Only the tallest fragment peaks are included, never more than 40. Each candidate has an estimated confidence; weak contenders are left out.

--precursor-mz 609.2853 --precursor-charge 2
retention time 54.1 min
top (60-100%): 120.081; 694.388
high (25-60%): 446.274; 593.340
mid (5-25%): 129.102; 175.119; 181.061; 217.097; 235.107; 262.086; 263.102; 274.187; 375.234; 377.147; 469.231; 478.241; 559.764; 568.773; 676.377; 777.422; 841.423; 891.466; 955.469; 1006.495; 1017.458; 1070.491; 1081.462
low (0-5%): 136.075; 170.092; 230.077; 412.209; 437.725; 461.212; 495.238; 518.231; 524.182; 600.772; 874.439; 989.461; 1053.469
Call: FDNM[+15.9949]TFATVR (confidence 99%)
Monoisotopic mass: 1216.5547 Da; Precursor mass error: +1.1 ppm; Bond coverage: 9 of 9; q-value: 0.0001
Interpreted peaks: 175.12 -> y1, 274.19 -> y2, 375.23 -> y3, 446.27 -> y4, 593.34 -> y5, 694.39 -> y6, 841.42 -> y7, 955.47 -> y8, 478.24 -> y8 2+, 1070.49 -> y9, 263.10 -> b2, 377.15 -> b3, 524.18 -> b4, 676.38 -> y6-H2O, 777.42 -> y7-CH4SO, 412.21 -> y7-H2O 2+, 891.47 -> y8-CH4SO, 469.23 -> y8-H2O 2+, 1006.50 -> y9-CH4SO, 1053.47 -> y9-NH3, 235.11 -> a2, 600.77 -> precursor-NH3 2+, 230.08 -> internal-DN, 262.09 -> internal-NM[+15.9949], 120.08 -> imm(F)

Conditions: The biological source of the sample is Marchantia polymorpha. Digestion enzyme: trypsin. Instrument used: Q Exactive Plus. Fragmentation used: HCD.